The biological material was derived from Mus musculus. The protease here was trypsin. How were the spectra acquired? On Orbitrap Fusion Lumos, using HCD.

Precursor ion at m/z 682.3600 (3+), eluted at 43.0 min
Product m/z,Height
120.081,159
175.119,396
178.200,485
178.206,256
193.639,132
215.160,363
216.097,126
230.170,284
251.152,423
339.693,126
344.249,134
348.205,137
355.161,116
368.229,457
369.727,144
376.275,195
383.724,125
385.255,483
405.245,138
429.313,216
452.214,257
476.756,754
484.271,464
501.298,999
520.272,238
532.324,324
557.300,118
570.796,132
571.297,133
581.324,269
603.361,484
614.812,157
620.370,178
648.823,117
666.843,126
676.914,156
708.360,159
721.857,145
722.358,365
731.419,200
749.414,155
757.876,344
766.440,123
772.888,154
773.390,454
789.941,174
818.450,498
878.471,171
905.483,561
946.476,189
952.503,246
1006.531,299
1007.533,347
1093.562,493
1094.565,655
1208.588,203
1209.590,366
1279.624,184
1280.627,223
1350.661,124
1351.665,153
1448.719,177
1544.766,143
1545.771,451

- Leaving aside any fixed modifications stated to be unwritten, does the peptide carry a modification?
  Modified: yes (a TMT 6/10/11-plex tag on the N-terminus).

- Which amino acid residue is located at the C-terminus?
  Arginine (R)

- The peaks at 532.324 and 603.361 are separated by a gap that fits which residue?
  The residue matching the gap of 71.037 is alanine (A), residue mass 71.037.

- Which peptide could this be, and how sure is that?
  #1 (tmt)-RDPPAADSTSSQAFPLR - 0.99

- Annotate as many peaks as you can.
  120.081 immonium F; 175.119 y1; 193.639 b1^2+; 216.097 int SQ; 230.170 intact tag; 251.152 b2^2+; 339.693 b4-NH3^2+; 348.205 b4^2+; 355.161 int PAAD; 368.229 y3-NH3; 383.724 b5^2+; 385.255 y3; 452.214 int PPAAD; 476.756 b7^2+; 484.271 b2-NH3; 501.298 b2; 520.272 b8^2+; 532.324 y4; 570.796 b9^2+; 571.297 b9^2+ isotope; 581.324 b3-NH3; 603.361 y5; 648.823 b11-H2O^2+; 721.857 b12^2+; 731.419 y6; 749.414 b5-NH3; 766.440 b5; 772.888 y15^2+; 818.450 y7; 905.483 y8; 952.503 b7; 1006.531 y9; 1007.533 y9 isotope; 1093.562 y10; 1094.565 y10 isotope; 1208.588 y11; 1279.624 y12; 1280.627 y12 isotope; 1350.661 y13; 1351.665 y13 isotope; 1544.766 y15

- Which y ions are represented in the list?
  y1, y3, y4, y5, y6, y7, y8, y9, y10, y11, y12, y13 and y15.

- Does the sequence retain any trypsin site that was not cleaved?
  It contains 1, located after R1.